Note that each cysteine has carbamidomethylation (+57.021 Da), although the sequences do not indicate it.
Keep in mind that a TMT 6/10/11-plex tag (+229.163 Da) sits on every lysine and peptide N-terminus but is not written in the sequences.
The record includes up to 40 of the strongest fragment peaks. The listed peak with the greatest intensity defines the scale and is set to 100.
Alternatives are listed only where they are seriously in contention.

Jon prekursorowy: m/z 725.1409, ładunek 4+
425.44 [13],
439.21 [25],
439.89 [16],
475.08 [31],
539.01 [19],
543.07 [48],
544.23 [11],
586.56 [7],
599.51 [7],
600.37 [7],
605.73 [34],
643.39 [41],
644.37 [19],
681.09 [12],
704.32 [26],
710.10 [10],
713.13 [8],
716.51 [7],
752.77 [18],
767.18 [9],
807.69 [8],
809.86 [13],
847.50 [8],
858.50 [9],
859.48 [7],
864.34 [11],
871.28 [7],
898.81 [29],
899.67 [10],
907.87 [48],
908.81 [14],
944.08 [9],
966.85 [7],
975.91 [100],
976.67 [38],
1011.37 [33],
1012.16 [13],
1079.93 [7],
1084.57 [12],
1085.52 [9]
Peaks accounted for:
mz,ion
439.21,b_6++
475.08,b_7++
539.01,b_13+++
543.07,y_9++
586.56,y_10++
605.73,b_15+++
643.39,b_4
644.37,b_4 isotope
681.09,b_17+++
752.77,y_20+++
807.69,b_13++
847.50,b_21+++
858.50,y_7
864.34,b_14++
907.87,b_15++
975.91,y_17++
1011.37,y_18++
1079.93,y_19++
1084.57,y_9
1085.52,y_9 isotope
Best candidate: WAGVPHAPVRTPDLSPEEEQLALR (confidence 99%)
Error: -1.8 ppm
Explained intensity: 66%
Bond coverage: 9 of 23
Source protein: Urocanate hydratase (Uroc1, D3ZIC2)
Location: 23-46
Species: Rattus norvegicus
Neutral mass: 2896.534 Da

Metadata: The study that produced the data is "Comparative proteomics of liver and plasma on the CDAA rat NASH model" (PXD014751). Species: Rattus norvegicus. Sample details: strain: Han Wistar (RjHan:WI); time: 12 weeks on diet; diet: CDAA and CSAA animals mixed in one TMT plex. Proteolytic enzyme: trypsin. MS instrument: Orbitrap Fusion Lumos | fragmentation: CID. Fragment tolerance: 0.5 m/z.